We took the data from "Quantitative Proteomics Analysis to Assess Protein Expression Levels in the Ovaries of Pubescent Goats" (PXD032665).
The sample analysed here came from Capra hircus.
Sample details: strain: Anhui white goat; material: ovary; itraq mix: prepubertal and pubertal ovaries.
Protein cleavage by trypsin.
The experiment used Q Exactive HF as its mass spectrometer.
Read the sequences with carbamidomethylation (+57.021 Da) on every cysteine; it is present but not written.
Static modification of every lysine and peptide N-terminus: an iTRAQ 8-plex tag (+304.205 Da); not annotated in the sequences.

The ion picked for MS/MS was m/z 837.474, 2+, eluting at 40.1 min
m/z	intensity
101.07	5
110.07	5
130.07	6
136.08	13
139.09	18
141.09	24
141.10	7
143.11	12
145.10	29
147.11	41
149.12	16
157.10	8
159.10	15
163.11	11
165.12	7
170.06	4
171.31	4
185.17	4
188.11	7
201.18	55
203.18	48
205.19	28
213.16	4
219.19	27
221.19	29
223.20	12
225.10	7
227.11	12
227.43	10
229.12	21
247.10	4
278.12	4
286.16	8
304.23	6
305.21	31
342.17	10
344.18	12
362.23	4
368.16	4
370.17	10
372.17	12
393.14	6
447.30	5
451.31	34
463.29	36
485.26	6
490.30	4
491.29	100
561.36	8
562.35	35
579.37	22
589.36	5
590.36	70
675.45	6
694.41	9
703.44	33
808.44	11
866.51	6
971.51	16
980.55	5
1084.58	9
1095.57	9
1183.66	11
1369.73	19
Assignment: WVIYNDQK
Reliability: 99%
Modifications: only the fixed ones; Chemical formula: C64[13C]14H120N18[15N]2O20; Calculated monoisotopic mass: 1672.9398 Da; Bonds covered: 7 of 7; Taxon: Capra hircus; Residues whose order the peaks leave open: none
Peaks accounted for: {"101.07": "Q immonium", "136.08": "Y immonium", "305.21": "tag ion", "451.31": "y1+", "463.29": "a1+", "491.29": "b1+", "561.36": "y2-H2O+", "562.35": "y2-NH3+", "579.37": "y2+", "590.36": "b2+", "675.45": "a3+", "694.41": "y3+", "703.44": "b3+", "808.44": "y4+", "866.51": "b4+", "971.51": "y5+", "980.55": "b5+", "1084.58": "y6+", "1095.57": "b6+", "1183.66": "y7+"}